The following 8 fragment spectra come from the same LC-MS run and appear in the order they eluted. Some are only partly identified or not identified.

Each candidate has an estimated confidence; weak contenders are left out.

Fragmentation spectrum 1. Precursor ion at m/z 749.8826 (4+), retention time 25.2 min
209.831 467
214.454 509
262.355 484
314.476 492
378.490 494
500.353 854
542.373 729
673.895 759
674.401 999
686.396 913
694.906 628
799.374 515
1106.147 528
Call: none found
Observed mass: 2995.501 Da

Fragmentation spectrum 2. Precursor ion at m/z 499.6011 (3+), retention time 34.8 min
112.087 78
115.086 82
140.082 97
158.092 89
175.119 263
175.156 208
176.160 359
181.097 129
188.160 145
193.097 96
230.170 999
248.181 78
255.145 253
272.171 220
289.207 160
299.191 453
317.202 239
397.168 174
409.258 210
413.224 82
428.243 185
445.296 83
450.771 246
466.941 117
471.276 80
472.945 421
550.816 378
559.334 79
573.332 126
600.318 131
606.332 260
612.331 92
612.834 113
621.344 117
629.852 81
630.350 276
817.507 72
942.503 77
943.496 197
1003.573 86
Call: [TMT6plex]-S[Phospho]PGETSK[TMT6plex]PR
Match confidence: 80%
Observed mass: 1495.781 Da
Identified fragments: 175.119 (y1), 272.171 (y2), 817.507 (y5), 409.258 (y5^2+), 1003.573 (y7), 550.816 (y8^2+), 397.168 (b1), 158.092 (y1-17), 255.145 (y2-17), 466.941 (parent-98^3+), 112.087 (imm(R-17)), 230.170 (tag ion)

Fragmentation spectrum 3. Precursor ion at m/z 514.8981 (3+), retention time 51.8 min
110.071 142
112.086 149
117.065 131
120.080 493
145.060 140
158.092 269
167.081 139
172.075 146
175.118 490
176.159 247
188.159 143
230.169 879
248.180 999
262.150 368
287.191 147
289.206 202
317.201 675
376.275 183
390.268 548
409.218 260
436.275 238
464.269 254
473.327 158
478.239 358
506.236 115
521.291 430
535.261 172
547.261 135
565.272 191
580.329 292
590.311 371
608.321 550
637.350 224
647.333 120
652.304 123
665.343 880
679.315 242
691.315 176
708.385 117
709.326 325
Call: unidentified
Observed mass: 1541.672 Da

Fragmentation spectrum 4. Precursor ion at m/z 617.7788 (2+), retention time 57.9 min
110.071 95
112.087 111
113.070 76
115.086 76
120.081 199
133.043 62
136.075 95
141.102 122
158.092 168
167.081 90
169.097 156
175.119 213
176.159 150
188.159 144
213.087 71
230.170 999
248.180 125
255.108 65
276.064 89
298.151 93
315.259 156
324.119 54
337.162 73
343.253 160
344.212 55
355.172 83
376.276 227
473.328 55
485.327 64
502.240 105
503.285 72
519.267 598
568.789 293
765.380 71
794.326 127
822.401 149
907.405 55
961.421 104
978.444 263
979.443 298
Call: [TMT6plex]-IC[Carbamidomethyl]DFGAS[Phospho]R
Match confidence: 90%
Mass error: +1.2 ppm; Explained intensity: 54%; Protein match: Mitogen-activated protein kinase kinase kinase 20 (MAP3K20, Q9NYL2); Observed mass: 1233.543 Da
Identified fragments: 175.119 (y1), 343.253 (b1), 503.285 (b2), 765.380 (b4), 822.401 (b5), 158.092 (y1-17), 519.267 (y5-98), 794.326 (y7-98), 315.259 (a1), 568.789 (parent-98^2+), 112.087 (imm(R-17)), 120.081 (imm(F)), 133.043 (imm(C(cam))), 230.170 (tag ion)

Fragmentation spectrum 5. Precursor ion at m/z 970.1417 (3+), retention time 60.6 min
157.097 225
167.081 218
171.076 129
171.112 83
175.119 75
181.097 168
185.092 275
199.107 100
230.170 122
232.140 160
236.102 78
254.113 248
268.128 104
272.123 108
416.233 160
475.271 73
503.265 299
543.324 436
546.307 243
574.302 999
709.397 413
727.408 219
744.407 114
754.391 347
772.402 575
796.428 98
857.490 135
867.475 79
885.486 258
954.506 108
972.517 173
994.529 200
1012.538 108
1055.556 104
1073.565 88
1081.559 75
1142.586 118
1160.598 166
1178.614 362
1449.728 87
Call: [TMT6plex]-LPEC[Carbamidomethyl]NENSESFLWSTASPSPTLGR
Match confidence: 85%
Mass error: +4.2 ppm; Explained intensity: 25%; Protein match: Phosphatidylinositol phosphatase PTPRQ (PTPRQ, Q9UMZ3); Observed mass: 2907.403 Da
Identified fragments: 175.119 (y1), 232.140 (y2), 543.324 (y5), 727.408 (y7), 1073.565 (y11), 709.397 (y7-18), 796.428 (y8-18), 1055.556 (y11-18), 254.113 (int(SPS-18)), 272.123 (int(SPS)), 230.170 (tag ion)

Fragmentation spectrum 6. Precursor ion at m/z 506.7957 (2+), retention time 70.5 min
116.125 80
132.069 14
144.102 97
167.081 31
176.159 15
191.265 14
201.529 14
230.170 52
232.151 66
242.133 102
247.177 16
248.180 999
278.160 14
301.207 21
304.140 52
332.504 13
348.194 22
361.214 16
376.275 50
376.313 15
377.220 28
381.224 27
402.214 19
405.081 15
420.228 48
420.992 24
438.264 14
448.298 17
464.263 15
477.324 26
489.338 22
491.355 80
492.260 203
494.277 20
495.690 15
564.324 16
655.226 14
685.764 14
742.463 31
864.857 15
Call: [Acetyl]-EVPPATK[TMT6plex]
Match confidence: 30%
Observed mass: 1011.577 Da
Identified fragments: 376.275 (y1), 477.324 (y2), 742.463 (y5), 230.170 (tag ion)

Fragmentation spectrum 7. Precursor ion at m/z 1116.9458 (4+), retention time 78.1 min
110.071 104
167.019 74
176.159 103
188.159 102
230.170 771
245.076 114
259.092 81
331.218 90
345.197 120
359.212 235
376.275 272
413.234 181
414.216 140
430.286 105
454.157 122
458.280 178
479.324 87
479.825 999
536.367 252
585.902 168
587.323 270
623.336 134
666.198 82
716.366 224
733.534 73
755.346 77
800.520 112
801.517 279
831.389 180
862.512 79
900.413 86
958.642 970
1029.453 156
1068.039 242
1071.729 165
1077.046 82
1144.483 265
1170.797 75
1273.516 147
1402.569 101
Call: not identified
Observed mass: 4463.754 Da

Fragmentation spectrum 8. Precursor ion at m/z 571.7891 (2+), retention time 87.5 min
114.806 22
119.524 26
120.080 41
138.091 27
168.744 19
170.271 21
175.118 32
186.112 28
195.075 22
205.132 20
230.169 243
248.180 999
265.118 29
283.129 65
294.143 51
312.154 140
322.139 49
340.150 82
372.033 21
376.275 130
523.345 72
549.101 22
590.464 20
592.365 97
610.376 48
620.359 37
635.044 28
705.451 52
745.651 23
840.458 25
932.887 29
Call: unidentified
Observed mass: 1141.564 Da

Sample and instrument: Source organism: Homo sapiens. The sample: strain: KKU-100; material: biliary tract cancer cells; extract: IMAC phosphopeptide enrichment. Proteolytic enzyme: trypsin. Acquisition instrument: Q Exactive.